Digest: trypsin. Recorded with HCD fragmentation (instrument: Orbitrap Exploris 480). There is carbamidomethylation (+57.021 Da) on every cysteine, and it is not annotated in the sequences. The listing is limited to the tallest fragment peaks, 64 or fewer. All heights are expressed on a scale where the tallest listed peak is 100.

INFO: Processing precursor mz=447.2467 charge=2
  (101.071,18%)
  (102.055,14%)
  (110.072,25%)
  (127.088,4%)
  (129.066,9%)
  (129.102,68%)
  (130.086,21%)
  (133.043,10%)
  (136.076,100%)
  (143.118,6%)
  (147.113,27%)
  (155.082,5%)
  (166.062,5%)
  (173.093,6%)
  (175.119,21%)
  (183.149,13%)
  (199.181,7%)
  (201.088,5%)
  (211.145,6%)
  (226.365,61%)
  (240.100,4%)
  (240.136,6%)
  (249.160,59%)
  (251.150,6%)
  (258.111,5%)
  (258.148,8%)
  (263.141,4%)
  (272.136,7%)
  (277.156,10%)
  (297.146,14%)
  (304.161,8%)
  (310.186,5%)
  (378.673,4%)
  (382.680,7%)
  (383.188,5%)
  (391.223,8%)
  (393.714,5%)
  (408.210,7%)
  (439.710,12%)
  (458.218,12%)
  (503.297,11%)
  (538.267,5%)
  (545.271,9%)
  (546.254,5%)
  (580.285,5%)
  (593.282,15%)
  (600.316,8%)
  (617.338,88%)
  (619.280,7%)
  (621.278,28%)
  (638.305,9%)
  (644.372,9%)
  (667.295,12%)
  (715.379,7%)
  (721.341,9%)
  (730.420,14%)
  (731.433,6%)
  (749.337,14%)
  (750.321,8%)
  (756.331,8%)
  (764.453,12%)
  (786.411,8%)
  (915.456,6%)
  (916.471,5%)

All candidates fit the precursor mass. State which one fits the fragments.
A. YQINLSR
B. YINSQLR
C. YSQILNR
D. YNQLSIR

Answer: B

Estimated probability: 90%
Matched peaks:
101.071: Q immonium
136.076: Y immonium
175.119: y1
249.160: a2
277.156: b2
503.297: y4
600.316: y5-17
617.338: y5
730.420: y6
Looks chimeric with: IKEQCPLEAGLHSSSK/4 at m/z 446.73, with y1 147.113, y4 408.210, y5 545.271, y7 715.379, y8 786.411, y9 915.456